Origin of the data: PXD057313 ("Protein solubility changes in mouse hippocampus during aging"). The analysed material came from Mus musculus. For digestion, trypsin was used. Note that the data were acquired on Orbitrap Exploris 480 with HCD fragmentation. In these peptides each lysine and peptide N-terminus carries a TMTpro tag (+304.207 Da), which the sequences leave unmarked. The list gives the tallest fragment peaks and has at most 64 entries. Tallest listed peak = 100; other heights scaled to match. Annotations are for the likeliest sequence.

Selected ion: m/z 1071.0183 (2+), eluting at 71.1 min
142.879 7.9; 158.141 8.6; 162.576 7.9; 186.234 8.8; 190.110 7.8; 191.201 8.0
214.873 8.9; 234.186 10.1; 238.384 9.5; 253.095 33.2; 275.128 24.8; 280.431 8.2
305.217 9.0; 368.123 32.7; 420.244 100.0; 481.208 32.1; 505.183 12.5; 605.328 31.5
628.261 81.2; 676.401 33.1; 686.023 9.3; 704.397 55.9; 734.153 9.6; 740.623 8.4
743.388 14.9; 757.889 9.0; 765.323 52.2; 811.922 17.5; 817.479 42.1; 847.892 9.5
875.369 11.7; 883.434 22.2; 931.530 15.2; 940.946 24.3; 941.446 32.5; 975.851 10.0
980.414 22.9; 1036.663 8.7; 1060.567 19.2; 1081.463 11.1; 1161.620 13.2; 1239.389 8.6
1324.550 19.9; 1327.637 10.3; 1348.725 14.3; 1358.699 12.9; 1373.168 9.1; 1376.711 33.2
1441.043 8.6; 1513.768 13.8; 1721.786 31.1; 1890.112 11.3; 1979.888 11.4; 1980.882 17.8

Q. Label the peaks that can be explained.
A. 628.261 -> y_5 | 765.323 -> y_6 +H | 980.414 -> y_8 +SQ | 1081.463 -> y_9 +T | 1324.550 -> y_11 +NE | 1721.786 -> y_15 | 420.244 -> b_1 +D | 605.328 -> b_3 +GQ | 704.397 -> b_4 +V | 817.479 -> b_5 +I | 931.530 -> b_6 +N | 1060.567 -> b_7 +E | 1161.620 -> b_8 +T | 1376.711 -> b_10 +SQ | 1513.768 -> b_11 +H | 883.434 -> b_13++ +HD | 940.946 -> b_14++ +D | 875.369 -> y_7-H2O | 1358.699 -> b_10-H2O | 676.401 -> a_4 | 253.095 -> int HD | 275.128 -> int HH | 368.123 -> int HDD | 481.208 -> int HDDL | 505.183 -> int HHDD | 305.217 -> cleaved tag | 941.446 -> b_14++ 13C

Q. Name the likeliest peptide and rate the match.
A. DGQVINETSQHHDDLE
Estimated confidence: 99%

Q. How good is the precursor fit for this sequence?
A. +10.6 ppm, based on a calculated m/z of 1071.0069.

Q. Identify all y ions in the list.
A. y5, y6, y8, y9, y11 and y15.

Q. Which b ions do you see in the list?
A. b1, b3, b4, b5, b6, b7, b8, b10, b11, b13 and b14.